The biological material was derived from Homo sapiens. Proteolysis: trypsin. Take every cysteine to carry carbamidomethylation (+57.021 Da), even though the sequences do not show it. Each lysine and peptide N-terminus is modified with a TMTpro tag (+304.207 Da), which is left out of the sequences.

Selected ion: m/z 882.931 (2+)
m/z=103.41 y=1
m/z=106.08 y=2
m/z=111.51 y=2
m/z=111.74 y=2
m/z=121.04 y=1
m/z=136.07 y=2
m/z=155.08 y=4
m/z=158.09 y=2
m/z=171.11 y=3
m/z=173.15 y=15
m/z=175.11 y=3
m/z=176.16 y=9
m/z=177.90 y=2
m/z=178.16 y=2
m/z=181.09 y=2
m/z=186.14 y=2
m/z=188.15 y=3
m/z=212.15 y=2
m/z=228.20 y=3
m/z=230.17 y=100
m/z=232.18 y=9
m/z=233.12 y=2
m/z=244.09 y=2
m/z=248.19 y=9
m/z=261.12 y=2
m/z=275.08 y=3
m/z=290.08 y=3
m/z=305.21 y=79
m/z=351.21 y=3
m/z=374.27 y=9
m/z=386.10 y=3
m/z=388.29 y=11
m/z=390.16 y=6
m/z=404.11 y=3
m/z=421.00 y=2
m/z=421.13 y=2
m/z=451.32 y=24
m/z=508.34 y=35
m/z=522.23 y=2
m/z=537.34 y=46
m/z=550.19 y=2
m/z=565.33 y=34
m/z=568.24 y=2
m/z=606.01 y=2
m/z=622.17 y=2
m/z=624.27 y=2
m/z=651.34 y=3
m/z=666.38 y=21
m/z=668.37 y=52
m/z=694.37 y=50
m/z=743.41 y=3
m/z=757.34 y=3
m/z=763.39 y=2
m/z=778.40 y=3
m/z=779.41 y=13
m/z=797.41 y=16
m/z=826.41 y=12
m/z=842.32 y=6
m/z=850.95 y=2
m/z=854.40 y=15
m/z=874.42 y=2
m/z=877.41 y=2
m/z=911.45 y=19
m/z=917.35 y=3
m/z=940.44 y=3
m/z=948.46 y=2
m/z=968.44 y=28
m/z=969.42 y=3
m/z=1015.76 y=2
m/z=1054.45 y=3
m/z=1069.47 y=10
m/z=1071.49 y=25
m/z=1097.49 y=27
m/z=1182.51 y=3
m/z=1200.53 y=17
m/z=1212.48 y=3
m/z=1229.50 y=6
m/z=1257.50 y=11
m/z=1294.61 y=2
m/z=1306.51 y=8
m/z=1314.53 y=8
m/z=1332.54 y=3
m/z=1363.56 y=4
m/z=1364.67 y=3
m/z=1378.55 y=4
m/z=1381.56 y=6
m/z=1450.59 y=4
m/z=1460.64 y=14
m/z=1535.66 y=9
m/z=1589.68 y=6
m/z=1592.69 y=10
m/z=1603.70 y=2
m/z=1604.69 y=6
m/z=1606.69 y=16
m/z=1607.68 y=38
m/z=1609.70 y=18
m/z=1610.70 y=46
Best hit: unknown
Neutral mass: 1763.847 Da